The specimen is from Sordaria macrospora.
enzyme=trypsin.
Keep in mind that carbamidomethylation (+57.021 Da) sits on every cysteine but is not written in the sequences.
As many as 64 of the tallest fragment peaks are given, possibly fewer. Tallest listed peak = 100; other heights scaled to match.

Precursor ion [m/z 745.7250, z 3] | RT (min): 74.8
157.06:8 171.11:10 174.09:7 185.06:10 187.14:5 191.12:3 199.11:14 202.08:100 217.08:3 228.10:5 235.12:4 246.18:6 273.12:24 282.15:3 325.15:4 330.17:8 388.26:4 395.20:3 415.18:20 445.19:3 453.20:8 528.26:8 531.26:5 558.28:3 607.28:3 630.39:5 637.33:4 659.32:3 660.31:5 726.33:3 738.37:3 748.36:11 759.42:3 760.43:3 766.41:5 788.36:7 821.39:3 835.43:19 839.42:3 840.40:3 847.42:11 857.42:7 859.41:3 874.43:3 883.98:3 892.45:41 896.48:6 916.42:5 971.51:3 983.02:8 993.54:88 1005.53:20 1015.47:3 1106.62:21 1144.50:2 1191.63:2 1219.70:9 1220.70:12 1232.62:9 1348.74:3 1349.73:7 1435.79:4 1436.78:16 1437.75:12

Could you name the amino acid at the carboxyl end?
Lysine [K].

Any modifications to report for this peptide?
The answer is no.

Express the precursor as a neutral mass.
Taking the proton mass 1.00728 off the m/z and then multiplying by 3 gives 2234.153 Da.

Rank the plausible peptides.
SNAPTTDLSEILPHEIEAAVK 99%

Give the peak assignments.
| m/z | ion |
|---|---|
| 246.18 | y2 |
| 388.26 | y4 |
| 630.39 | y6 |
| 759.42 | y7 |
| 896.48 | y8 |
| 993.54 | y9 |
| 1106.62 | y10 |
| 1219.70 | y11 |
| 1348.74 | y12 |
| 1435.79 | y13 |
| 202.08 | b2 |
| 273.12 | b3 |
| 185.06 | b2-NH3 |
| 174.09 | a2 |
| 171.11 | AV internal |
| 199.11 | PT internal |
| 217.08 | TD internal |
| 235.12 | PH internal |
| 330.17 | TDL internal |
| 415.18 | PTTD internal |
| 445.19 | DLSE internal |
| 528.26 | PTTDL internal |
| 1220.70 | y11 isotope |

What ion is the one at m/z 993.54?
m/z: 993.54 | Ion: y9 | Description: the last 9 residues (PHEIEAAVK), charge 1+